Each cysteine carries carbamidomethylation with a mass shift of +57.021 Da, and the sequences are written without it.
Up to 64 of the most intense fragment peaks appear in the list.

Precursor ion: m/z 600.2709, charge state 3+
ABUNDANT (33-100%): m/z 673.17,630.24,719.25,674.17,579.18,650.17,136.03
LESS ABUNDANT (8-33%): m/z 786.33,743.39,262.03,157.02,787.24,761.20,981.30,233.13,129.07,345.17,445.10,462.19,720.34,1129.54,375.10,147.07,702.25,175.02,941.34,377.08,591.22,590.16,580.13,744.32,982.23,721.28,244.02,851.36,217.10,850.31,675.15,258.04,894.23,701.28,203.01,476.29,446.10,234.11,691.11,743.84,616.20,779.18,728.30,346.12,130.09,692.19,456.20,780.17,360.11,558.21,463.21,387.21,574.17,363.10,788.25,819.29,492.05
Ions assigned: y1 = 147.07, y2 = 262.03, y3 = 377.08, y4 = 492.05, y5 = 579.18, y6 = 650.17, y7 = 779.18, y8 = 894.23, y9 = 981.30, b3 = 363.10, b4 = 462.19, b5 = 590.16, y1-H2O = 129.07, y2-H2O = 244.02, y7-H2O = 761.20, b6-H2O = 701.28, b6-NH3 = 702.25, y3-NH3 or b6++ = 360.11, b6 or y13++ = 719.25, y5 isotope = 580.13, y9 isotope = 982.23
Top hit: KSFVQEVSDEASDDDK
Chance of being right: 0.99
Modified residues: none
Molecular formula: C74H115N19O33
Share of listed intensity explained: 34%
From protein: Protochlorophyllide reductase (Tery_0109, Q11A66)
Position in protein: 293-308
Neutral mass: 1797.791 Da
Order not shown by the fragments: K1-F3, E6-V7

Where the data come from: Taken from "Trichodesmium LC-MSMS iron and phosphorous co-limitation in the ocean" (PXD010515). Origin (species): Trichodesmium erythraeum IMS101. The proteins underwent trypsin digestion. MS instrument: Orbitrap Fusion. The fragment scans are low resolution (about ±0.5 m/z).